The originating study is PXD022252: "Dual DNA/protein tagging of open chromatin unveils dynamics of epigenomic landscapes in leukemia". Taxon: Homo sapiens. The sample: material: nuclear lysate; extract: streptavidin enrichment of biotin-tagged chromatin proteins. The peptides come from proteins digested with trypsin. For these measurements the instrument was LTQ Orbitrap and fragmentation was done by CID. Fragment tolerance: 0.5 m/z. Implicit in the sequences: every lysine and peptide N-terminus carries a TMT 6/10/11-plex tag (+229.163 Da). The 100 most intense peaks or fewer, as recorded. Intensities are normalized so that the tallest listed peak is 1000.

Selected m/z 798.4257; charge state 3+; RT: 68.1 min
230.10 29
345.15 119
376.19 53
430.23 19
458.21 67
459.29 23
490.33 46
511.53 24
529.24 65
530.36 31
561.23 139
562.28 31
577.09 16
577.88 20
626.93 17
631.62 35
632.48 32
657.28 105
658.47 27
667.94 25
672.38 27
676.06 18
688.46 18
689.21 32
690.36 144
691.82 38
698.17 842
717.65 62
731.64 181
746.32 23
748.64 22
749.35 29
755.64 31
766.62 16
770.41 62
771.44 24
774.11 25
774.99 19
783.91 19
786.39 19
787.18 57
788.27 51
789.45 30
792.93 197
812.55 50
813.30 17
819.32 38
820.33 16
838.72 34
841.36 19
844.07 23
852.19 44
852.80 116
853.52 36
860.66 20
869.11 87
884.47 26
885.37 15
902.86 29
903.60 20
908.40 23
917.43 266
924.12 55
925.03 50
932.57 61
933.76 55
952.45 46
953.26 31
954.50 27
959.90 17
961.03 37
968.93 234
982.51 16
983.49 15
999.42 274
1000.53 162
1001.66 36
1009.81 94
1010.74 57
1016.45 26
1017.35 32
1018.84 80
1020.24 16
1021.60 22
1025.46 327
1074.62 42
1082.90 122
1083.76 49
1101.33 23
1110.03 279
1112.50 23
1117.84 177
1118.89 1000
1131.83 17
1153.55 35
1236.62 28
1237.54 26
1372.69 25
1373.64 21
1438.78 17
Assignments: no assignments
Best candidate: unknown
Observed mass: 2392.255 Da